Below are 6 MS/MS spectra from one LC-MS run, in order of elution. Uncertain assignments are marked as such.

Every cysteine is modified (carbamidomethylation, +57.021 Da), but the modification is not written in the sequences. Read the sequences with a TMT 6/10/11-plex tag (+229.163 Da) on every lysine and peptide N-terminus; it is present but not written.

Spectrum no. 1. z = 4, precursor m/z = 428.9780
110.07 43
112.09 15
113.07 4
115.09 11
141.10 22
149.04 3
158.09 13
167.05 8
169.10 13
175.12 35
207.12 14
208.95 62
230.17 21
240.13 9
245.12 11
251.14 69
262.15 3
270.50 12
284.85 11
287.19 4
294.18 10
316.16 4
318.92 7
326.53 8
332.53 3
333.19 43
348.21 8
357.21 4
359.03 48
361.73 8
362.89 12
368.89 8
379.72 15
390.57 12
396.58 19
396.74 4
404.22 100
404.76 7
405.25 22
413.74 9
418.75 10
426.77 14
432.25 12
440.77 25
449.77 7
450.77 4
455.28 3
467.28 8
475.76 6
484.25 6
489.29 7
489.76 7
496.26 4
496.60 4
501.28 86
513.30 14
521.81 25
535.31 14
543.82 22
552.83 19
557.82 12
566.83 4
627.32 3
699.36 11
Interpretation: RRPT[Phospho]SAPHPAASR [75%]; alternatively RRPTS[Phospho]APHPAASR [20%]
Peak identities under the best match:
m/z 404.22: y(4)
m/z 501.28: y(5)
m/z 251.14: y(5)++
m/z 333.19: y(3)
m/z 110.07: immonium H
m/z 175.12: y(1)
m/z 440.77: b(6)-H3PO4++
m/z 141.10: AP-CO internal
m/z 405.25: b(5)-H3PO4++
m/z 230.17: tag ion
m/z 112.09: immonium R-NH3
m/z 169.10: AP internal
m/z 158.09: y(1)-NH3
m/z 557.82: b(8)-H3PO4++
m/z 245.12: y(2)-NH3
m/z 240.13: PAA internal
m/z 361.73: b(4)-H3PO4++
m/z 489.29: b(7)-H3PO4++
m/z 489.76: b(6)++
m/z 484.25: y(5)-NH3
m/z 316.16: y(3)-NH3
m/z 262.15: y(2)

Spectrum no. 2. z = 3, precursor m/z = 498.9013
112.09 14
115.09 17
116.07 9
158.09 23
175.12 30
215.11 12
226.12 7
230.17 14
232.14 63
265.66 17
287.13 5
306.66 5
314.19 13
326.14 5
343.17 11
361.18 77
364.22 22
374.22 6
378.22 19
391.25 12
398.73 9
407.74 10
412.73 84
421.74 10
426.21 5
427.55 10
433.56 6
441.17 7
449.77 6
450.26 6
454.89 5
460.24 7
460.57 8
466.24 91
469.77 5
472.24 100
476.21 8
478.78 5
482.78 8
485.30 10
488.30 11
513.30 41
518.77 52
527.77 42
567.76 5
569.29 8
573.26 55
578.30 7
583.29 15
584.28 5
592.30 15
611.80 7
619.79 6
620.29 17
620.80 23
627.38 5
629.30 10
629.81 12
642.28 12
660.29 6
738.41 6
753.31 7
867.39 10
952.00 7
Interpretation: GSRPQS[Phospho]PDEGR [99%]
Mods: phosphorylation on S6; Calculated mass: 1493.6827 Da; Bond coverage: 9 of 10; Order not fixed by the main ion series: G1-S2
Peak identities:
m/z 466.24: parent-H3PO4+++
m/z 412.73: b(6)-H3PO4++
m/z 361.18: y(3)
m/z 232.14: y(2)
m/z 573.26: y(5)
m/z 518.77: b(8)-H3PO4++
m/z 513.30: b(3)-NH3
m/z 175.12: y(1)
m/z 158.09: y(1)-NH3
m/z 378.22: b(5)++
m/z 265.66: b(3)++
m/z 583.29: b(9)-H3PO4++
m/z 112.09: immonium R-NH3
m/z 230.17: tag ion
m/z 314.19: b(4)++
m/z 215.11: y(2)-NH3
m/z 642.28: y(6)-H3PO4
m/z 343.17: y(3)-H2O
m/z 867.39: y(8)-H3PO4
m/z 476.21: y(4)
m/z 226.12: PQ internal
m/z 611.80: b(10)-H3PO4++
m/z 374.22: b(2)
m/z 738.41: b(5)-NH3
m/z 567.76: b(8)++
m/z 627.38: b(4)
m/z 287.13: y(5)++

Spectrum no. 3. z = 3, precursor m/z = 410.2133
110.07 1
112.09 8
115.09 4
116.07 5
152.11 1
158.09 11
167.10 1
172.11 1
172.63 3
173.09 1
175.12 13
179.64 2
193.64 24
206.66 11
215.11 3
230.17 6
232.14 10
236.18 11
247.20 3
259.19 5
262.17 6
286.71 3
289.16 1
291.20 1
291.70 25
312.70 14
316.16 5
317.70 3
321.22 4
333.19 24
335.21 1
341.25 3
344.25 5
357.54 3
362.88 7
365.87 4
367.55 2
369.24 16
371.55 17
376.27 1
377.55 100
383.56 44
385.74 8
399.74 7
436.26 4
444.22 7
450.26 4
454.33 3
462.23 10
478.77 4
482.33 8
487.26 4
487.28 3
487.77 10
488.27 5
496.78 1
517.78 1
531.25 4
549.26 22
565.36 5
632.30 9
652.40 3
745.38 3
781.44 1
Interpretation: RLT[Phospho]SETGR [98%]
Mods: phosphorylation on T3; Calculated mass: 1227.6176 Da; Bond coverage: 6 of 7; Order not fixed by the main ion series: L2-T3
Peak identities:
m/z 377.55: parent-H3PO4+++
m/z 291.70: b(3)-H3PO4++
m/z 193.64: b(1)++
m/z 333.19: y(3)
m/z 549.26: y(5)
m/z 175.12: y(1)
m/z 158.09: y(1)-NH3
m/z 462.23: y(4)
m/z 232.14: y(2)
m/z 632.30: y(6)-H3PO4
m/z 112.09: immonium R-NH3
m/z 482.33: b(2)-NH3
m/z 399.74: b(5)-H3PO4++
m/z 444.22: y(4)-H2O
m/z 230.17: tag ion
m/z 316.16: y(3)-NH3
m/z 478.77: b(7)-H3PO4++
m/z 531.25: y(5)-H2O
m/z 450.26: b(6)-H3PO4++
m/z 745.38: y(7)-H3PO4
m/z 215.11: y(2)-NH3
m/z 167.10: y(3)++
m/z 335.21: b(4)-H3PO4++

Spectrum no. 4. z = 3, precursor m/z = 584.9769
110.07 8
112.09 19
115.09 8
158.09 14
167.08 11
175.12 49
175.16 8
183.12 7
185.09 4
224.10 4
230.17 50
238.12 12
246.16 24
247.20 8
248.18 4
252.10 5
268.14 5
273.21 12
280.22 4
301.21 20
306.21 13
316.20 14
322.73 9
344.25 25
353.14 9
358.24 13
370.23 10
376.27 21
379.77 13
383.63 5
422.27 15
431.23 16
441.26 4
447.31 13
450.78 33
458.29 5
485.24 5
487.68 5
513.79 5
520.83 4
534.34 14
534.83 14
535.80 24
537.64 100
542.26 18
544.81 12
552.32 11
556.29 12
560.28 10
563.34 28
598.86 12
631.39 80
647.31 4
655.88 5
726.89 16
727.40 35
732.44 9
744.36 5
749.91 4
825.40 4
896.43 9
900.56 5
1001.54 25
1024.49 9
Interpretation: KGAAGGPAGANTS[Phospho]R [85%]; alternatively KGAAGGPAGANT[Phospho]SR [10%]
Mods: phosphorylation on S13; Calculated mass: 1751.9085 Da; Bond coverage: 9 of 13; Order not fixed by the main ion series: K1-G2, A4-G5, P7-A8, T12-S13
Peak identities under the best match:
m/z 230.17: tag ion
m/z 175.12: y(1)
m/z 450.78: b(6)++
m/z 563.34: b(9)++
m/z 112.09: immonium R-NH3
m/z 422.27: b(5)++
m/z 534.83: b(8)++
m/z 158.09: y(1)-NH3
m/z 358.24: b(3)++
m/z 598.86: b(10)++
m/z 552.32: parent-H3PO4+++
m/z 322.73: b(2)++
m/z 900.56: b(6)
m/z 655.88: b(11)++

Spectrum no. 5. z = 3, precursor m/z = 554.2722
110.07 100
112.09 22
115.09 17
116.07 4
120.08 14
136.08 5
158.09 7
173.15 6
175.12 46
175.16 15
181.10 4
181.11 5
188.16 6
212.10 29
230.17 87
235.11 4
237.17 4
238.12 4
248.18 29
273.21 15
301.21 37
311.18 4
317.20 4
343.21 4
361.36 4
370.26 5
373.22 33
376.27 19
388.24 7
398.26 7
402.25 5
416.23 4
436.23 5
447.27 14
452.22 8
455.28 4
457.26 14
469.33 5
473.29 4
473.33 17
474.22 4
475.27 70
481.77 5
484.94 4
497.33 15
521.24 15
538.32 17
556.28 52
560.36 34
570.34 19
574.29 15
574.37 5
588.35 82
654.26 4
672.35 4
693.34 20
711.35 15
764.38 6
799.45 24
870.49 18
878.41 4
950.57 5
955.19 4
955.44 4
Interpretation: SASLPNAHGGS[Phospho]PTR [98%]
Mods: phosphorylation on S11; Calculated mass: 1659.7933 Da; Bond coverage: 9 of 13; Order not fixed by the main ion series: P5-N6, G9-S11, P12-T13
Peak identities:
m/z 110.07: immonium H
m/z 230.17: tag ion
m/z 588.35: b(4)
m/z 475.27: b(3)
m/z 556.28: y(6)-H3PO4
m/z 175.12: y(1)
m/z 560.36: a(4)
m/z 373.22: y(3)
m/z 212.10: PN internal
m/z 799.45: b(6)
m/z 112.09: immonium R-NH3
m/z 693.34: y(7)-H3PO4
m/z 570.34: b(4)-H2O
m/z 870.49: b(7)
m/z 457.26: b(3)-H2O
m/z 447.27: a(3)
m/z 158.09: y(1)-NH3
m/z 388.24: b(2)
m/z 764.38: y(8)-H3PO4
m/z 878.41: y(9)-H3PO4
m/z 317.20: b(1)
m/z 654.26: y(6)

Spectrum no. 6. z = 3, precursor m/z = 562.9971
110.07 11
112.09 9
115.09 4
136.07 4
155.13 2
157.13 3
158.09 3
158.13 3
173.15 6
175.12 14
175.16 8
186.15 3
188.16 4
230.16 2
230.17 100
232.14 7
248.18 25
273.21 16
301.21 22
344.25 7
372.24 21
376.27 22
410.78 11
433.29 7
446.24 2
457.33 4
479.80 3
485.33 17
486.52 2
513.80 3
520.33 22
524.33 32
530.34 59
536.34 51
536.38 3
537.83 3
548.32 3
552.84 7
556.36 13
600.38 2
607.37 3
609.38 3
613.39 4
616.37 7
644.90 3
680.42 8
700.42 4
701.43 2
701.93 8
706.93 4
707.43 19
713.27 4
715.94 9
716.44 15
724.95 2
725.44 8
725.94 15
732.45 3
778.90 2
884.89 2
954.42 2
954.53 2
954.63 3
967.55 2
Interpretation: AALAGSS[Phospho]SKK [90%]; alternatively AALAGS[Phospho]SSKK [5%]
Mods: phosphorylation on S7; Calculated mass: 1685.9686 Da; Bond coverage: 8 of 9; Order not fixed by the main ion series: S8-K9
Peak identities under the best match:
m/z 230.17: tag ion
m/z 530.34: parent-H3PO4+++
m/z 301.21: b(1)
m/z 376.27: y(1)
m/z 372.24: b(2)
m/z 485.33: b(3)
m/z 273.21: a(1)
m/z 556.36: b(4)
m/z 410.78: y(3)++
m/z 344.25: a(2)
m/z 552.84: y(7)-H3PO4++
m/z 613.39: b(5)
m/z 457.33: a(3)
m/z 700.42: b(6)
m/z 609.38: y(8)-H3PO4++
m/z 607.37: b(9)-H3PO4++
m/z 644.90: y(9)-H3PO4++

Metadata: Origin (species): Chlamydomonas reinhardtii. Experimental condition: method: TMT 6-plex, Q Exactive Plus. The protease used was trypsin. Fragmentation used: HCD.